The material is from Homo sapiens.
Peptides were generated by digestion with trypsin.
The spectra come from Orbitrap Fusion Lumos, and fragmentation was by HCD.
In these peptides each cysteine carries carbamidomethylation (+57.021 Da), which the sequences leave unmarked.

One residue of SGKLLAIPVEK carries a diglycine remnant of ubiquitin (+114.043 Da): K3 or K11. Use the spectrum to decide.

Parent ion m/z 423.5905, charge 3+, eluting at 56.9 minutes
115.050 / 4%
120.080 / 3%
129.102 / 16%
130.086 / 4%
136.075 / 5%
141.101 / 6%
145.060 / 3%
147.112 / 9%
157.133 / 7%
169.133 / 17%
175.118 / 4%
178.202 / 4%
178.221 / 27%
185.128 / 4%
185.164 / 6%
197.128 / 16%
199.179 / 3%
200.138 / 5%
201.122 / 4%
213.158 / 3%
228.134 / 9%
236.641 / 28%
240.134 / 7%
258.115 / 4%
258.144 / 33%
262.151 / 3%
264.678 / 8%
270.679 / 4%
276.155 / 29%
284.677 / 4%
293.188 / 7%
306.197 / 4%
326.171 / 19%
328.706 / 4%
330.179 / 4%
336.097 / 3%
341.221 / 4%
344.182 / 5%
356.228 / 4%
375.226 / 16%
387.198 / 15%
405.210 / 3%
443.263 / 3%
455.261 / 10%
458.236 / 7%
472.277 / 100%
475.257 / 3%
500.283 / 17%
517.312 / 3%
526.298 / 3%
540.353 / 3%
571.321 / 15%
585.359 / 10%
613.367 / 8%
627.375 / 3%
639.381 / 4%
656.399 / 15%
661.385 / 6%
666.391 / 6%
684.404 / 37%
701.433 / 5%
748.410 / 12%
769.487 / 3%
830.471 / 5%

Answer: K3 (SGK[GG]LLAIPVEK). It is K3, and not K11, that fits y2 at 276.155, y4 at 472.277 and b6 at 684.404.

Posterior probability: 0.99
Peak annotations:
- 129.10: y1-H2O
- 130.09: y1-NH3
- 145.06: b2
- 147.11: y1
- 157.13: LA-CO internal
- 169.13: PV-CO internal
- 185.13: LA internal
- 197.13: PV internal
- 236.64: y4(2+)
- 258.14: y2-H2O
- 276.16: y2
- 293.19: y5(2+)
- 326.17: PVE internal
- 328.71: y6(2+)
- 356.23: K[GG]L internal
- 375.23: y3
- 387.20: b3
- 472.28: y4
- 500.28: b4
- 540.35: K[GG]LLA internal
- 585.36: y5
- 613.37: b5
- 656.40: y6
- 666.39: b6-H2O
- 684.40: b6
- 769.49: y7